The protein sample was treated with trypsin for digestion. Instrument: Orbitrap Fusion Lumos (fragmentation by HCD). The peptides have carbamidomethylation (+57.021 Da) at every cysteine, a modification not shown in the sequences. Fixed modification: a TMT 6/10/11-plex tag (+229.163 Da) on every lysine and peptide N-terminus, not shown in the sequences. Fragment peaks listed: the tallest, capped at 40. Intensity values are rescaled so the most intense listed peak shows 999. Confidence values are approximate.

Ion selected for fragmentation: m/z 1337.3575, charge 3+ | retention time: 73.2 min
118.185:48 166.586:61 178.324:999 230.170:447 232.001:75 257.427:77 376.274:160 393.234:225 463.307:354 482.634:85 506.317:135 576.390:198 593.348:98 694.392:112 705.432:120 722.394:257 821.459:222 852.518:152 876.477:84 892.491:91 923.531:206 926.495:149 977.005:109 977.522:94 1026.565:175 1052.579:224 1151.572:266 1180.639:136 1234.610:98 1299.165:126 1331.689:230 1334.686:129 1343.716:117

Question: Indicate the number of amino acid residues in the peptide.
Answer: Residue count: 30.

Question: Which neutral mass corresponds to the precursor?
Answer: 4009.051 Da, found by subtracting 1.00728 from the m/z and multiplying the difference by 3.

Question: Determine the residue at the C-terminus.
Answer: Lysine, K.

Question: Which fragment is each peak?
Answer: 376.274 (y1+), 463.307 (y2+), 576.390 (y3+), 705.432 (y4+), 923.531 (y6+), 1052.579 (y7+), 1180.639 (y8+), 1343.716 (y9+), 393.234 (b1+), 506.317 (b2+), 593.348 (b3+), 722.394 (b4+), 821.459 (b5+), 892.491 (b6+), 1151.572 (b9+), 926.495 (b13++), 977.005 (b14++), 1026.565 (b15++), 694.392 (a4+), 1331.689 (precursor-NH3+++), 230.170 (cleaved tag)

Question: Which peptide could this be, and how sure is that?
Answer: YLSEVASGDNKQTTVSNSQQAYQEAFEISK, firm

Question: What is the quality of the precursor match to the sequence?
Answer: From the calculated m/z, 1337.3581, an error of -0.5 ppm follows.

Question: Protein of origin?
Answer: 14-3-3 protein beta/alpha (YWHAB, P31946), residues 130 to 159.